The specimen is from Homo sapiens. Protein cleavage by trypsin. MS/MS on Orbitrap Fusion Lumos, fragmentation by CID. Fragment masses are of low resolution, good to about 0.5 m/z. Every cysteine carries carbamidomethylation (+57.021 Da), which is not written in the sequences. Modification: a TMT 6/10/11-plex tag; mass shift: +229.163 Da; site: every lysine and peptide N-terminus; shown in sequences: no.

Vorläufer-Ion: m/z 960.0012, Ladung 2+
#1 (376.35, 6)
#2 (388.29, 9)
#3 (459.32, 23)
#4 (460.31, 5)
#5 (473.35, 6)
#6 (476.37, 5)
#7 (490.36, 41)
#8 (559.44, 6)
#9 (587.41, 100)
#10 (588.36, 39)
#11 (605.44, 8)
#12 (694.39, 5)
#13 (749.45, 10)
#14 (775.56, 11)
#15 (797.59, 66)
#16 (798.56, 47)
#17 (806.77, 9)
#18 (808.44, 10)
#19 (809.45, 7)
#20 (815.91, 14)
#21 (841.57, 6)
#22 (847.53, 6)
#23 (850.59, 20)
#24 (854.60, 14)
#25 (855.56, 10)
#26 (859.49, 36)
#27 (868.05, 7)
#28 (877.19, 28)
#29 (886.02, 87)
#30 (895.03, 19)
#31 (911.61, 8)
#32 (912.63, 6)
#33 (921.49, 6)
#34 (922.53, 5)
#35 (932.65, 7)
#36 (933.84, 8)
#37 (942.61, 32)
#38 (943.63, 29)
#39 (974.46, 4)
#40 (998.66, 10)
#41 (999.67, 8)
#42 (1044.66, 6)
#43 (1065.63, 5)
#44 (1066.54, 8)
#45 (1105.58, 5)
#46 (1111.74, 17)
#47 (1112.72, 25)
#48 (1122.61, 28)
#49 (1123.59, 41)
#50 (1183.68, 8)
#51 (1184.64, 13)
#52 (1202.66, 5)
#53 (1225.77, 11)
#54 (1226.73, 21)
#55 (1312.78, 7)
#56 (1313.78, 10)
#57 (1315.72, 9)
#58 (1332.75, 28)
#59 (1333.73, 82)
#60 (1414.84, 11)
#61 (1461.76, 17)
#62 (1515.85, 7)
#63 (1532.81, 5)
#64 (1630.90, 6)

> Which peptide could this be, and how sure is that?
{"SAAQPIGGSLNSTTDSAL": "very high, 99%"}

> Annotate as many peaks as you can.
mz,ion
388.29,b2
459.32,b3
460.31,b3 13C
559.44,a4
587.41,b4
588.36,b4 13C
694.39,y7
797.59,b6
808.44,y8
854.60,b7
855.56,b7 13C
911.61,b8
921.49,y9
998.66,b9
1065.63,y11
1105.58,y12-NH3
1111.74,b10
1122.61,y12
1225.77,b11
1312.78,b12
1315.72,y14-NH3
1332.75,y14

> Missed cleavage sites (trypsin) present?
Zero missed sites.